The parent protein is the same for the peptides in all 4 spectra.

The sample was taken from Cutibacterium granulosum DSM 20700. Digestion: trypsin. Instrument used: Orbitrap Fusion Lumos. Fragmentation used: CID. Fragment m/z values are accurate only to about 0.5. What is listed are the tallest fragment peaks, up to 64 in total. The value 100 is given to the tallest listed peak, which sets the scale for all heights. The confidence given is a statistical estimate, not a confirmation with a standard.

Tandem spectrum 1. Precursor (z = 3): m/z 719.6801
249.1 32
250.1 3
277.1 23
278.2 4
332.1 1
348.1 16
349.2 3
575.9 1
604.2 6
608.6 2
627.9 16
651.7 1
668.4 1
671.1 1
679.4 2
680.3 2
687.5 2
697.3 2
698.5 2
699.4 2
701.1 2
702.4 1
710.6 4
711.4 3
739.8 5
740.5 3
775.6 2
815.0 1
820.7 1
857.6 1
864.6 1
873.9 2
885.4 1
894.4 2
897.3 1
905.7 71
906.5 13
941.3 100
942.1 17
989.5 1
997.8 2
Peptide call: YIAPYAGSAIGQHWM[Oxidation]YQGK
Probability correct: 99%
Annotated peaks:
249.1 32 a2
250.1 3 unassigned
277.1 23 b2
278.2 4 unassigned
332.1 1 unassigned
348.1 16 b3
349.2 3 unassigned
575.9 1 unassigned
604.2 6 y16³⁺
608.6 2 unassigned
627.9 16 y17³⁺
651.7 1 unassigned
668.4 1 unassigned
671.1 1 unassigned
679.4 2 b6
680.3 2 unassigned
687.5 2 unassigned
697.3 2 unassigned
698.5 2 unassigned
699.4 2 unassigned
701.1 2 unassigned
702.4 1 unassigned
710.6 4 unassigned
711.4 3 unassigned
739.8 5 y13²⁺
740.5 3 unassigned
775.6 2 y14²⁺
815.0 1 unassigned
820.7 1 unassigned
857.6 1 unassigned
864.6 1 unassigned
873.9 2 unassigned
885.4 1 unassigned
894.4 2 unassigned
897.3 1 unassigned
905.7 71 y16²⁺
906.5 13 unassigned
941.3 100 y17²⁺
942.1 17 unassigned
989.5 1 unassigned
997.8 2 unassigned

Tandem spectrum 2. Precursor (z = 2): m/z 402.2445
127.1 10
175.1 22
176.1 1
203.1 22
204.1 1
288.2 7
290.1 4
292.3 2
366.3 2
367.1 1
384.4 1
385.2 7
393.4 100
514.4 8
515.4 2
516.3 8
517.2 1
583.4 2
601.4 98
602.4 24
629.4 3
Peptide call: AMSLLLR
Probability correct: 99%
Annotated peaks:
127.1 10 unassigned
175.1 22 y1
176.1 1 unassigned
203.1 22 b2
204.1 1 unassigned
288.2 7 y2
290.1 4 b3
292.3 2 unassigned
366.3 2 unassigned
367.1 1 unassigned
384.4 1 unassigned
385.2 7 b4-H2O
393.4 100 parent-H2O²⁺
514.4 8 y4
515.4 2 y4 M+1
516.3 8 b5
517.2 1 b5 M+1
583.4 2 y5-H2O
601.4 98 y5
602.4 24 y5 M+1
629.4 3 b6

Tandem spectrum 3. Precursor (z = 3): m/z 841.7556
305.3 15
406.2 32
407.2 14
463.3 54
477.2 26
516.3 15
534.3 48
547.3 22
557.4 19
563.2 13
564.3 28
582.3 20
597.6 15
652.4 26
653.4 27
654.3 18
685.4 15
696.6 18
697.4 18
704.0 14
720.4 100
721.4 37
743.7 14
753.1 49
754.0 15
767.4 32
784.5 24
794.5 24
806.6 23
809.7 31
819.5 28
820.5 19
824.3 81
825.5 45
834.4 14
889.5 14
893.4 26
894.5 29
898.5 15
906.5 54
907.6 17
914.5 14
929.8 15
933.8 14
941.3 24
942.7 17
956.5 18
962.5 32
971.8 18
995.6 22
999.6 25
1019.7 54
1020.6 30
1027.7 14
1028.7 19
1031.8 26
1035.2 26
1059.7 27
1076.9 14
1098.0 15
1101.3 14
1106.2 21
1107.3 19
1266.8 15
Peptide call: QGQYSPYPVEQQVISVWAGTTGK
Probability correct: 99%
Annotated peaks:
305.3 15 y3
406.2 32 y4
407.2 14 unassigned
463.3 54 y5
477.2 26 b4
516.3 15 y6-H2O
534.3 48 y6
547.3 22 b5-NH3
557.4 19 unassigned
563.2 13 unassigned
564.3 28 b5
582.3 20 unassigned
597.6 15 unassigned
652.4 26 unassigned
653.4 27 unassigned
654.3 18 unassigned
685.4 15 unassigned
696.6 18 unassigned
697.4 18 unassigned
704.0 14 unassigned
720.4 100 y7
721.4 37 y7 M+1
743.7 14 unassigned
753.1 49 b13²⁺
754.0 15 unassigned
767.4 32 unassigned
784.5 24 unassigned
794.5 24 unassigned
806.6 23 unassigned
809.7 31 b14²⁺
819.5 28 y8
820.5 19 y8 M+1
824.3 81 b7
825.5 45 b7 M+1
834.4 14 unassigned
889.5 14 y9-NH3
893.4 26 a8 or b16-H2O²⁺
894.5 29 unassigned
898.5 15 unassigned
906.5 54 y9
907.6 17 y9 M+1
914.5 14 unassigned
929.8 15 unassigned
933.8 14 unassigned
941.3 24 unassigned
942.7 17 unassigned
956.5 18 unassigned
962.5 32 unassigned
971.8 18 unassigned
995.6 22 b17²⁺
999.6 25 unassigned
1019.7 54 y10
1020.6 30 unassigned
1027.7 14 unassigned
1028.7 19 unassigned
1031.8 26 unassigned
1035.2 26 unassigned
1059.7 27 b19²⁺
1076.9 14 unassigned
1098.0 15 unassigned
1101.3 14 b20-H2O²⁺
1106.2 21 unassigned
1107.3 19 unassigned
1266.8 15 unassigned

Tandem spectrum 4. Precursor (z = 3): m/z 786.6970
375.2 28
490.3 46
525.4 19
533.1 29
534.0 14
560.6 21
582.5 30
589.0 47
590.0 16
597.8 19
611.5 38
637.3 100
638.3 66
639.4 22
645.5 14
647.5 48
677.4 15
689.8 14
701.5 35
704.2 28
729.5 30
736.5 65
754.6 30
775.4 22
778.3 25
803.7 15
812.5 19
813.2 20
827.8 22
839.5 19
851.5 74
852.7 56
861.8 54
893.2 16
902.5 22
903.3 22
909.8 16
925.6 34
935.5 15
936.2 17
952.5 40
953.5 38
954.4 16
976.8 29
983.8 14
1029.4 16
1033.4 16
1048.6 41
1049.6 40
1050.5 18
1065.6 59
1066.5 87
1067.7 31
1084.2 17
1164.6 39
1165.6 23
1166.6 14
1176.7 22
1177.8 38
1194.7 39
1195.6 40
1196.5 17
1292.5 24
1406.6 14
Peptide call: FEHDMLEYVGANTDVFDSIR
Probability correct: 99%
Annotated peaks:
375.2 28 y3
490.3 46 y4
525.4 19 unassigned
533.1 29 unassigned
534.0 14 unassigned
560.6 21 unassigned
582.5 30 unassigned
589.0 47 unassigned
590.0 16 unassigned
597.8 19 y11²⁺
611.5 38 b10²⁺
637.3 100 y5
638.3 66 unassigned
639.4 22 unassigned
645.5 14 unassigned
647.5 48 y12²⁺
677.4 15 unassigned
689.8 14 unassigned
701.5 35 unassigned
704.2 28 b12²⁺
729.5 30 unassigned
736.5 65 y6
754.6 30 b13²⁺
775.4 22 unassigned
778.3 25 unassigned
803.7 15 unassigned
812.5 19 unassigned
813.2 20 unassigned
827.8 22 unassigned
839.5 19 unassigned
851.5 74 y7
852.7 56 unassigned
861.8 54 b15²⁺
893.2 16 unassigned
902.5 22 b7
903.3 22 unassigned
909.8 16 unassigned
925.6 34 unassigned
935.5 15 unassigned
936.2 17 unassigned
952.5 40 y8
953.5 38 unassigned
954.4 16 unassigned
976.8 29 unassigned
983.8 14 unassigned
1029.4 16 unassigned
1033.4 16 unassigned
1048.6 41 unassigned
1049.6 40 unassigned
1050.5 18 unassigned
1065.6 59 b8
1066.5 87 y9
1067.7 31 y9 M+1
1084.2 17 unassigned
1164.6 39 b9
1165.6 23 b9 M+1
1166.6 14 unassigned
1176.7 22 unassigned
1177.8 38 unassigned
1194.7 39 y11
1195.6 40 unassigned
1196.5 17 unassigned
1292.5 24 b11
1406.6 14 b12

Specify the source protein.
ATP synthase subunit alpha (atpA, U1GMK3).

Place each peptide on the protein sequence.
YIAPYAGSAIGQHWMYQGK (249-267), AMSLLLR (285-291), QGQYSPYPVEQQVISVWAGTTGK (435-457), FEHDMLEYVGANTDVFDSIR (469-488).

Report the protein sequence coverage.
Residues covered: 69; residues in the protein: 545; coverage: 13%.